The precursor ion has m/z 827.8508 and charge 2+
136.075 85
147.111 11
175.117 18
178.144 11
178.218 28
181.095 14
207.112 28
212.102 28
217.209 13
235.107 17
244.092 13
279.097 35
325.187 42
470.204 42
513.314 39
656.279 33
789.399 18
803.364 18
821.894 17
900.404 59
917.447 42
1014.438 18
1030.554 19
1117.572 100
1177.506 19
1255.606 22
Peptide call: YAQDYNPFWC(+57.02)YK (prob. 99%)
Mods: carbamidomethylation on C10; Precursor error: -3.1 ppm; Share of listed intensity explained: 51%; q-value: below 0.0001; Protein: Transmembrane protein 248 (TMEM248, Q9NWD8); Residues: 229-240; Measured neutral mass: 1653.687 Da; Order taken from the database: Y1-A2, Q3-D4, C10-Y11
Assigned peaks:
- 147.111: y1 +K
- 470.204: y3 +C(+57.02)Y
- 656.279: y4 +W
- 803.364: y5 +F
- 900.404: y6 +P
- 1014.438: y7 +N
- 1177.506: y8 +Y
- 235.107: b2 +YA
- 207.112: a2
- 212.102: int NP
- 244.092: int QD
- 279.097: int DY
- 136.075: immonium Y

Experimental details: The sample analysed here came from Homo sapiens. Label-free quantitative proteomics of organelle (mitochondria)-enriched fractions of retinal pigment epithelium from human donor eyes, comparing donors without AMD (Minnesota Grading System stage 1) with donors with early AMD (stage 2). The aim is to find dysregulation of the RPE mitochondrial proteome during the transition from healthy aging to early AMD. The sample: material: retinal pigment epithelium, organelle-enriched fraction; clinical group: no AMD (Minnesota Grading System stage 1). Proteins were proteolysed with trypsin. Measured on Orbitrap Fusion Lumos.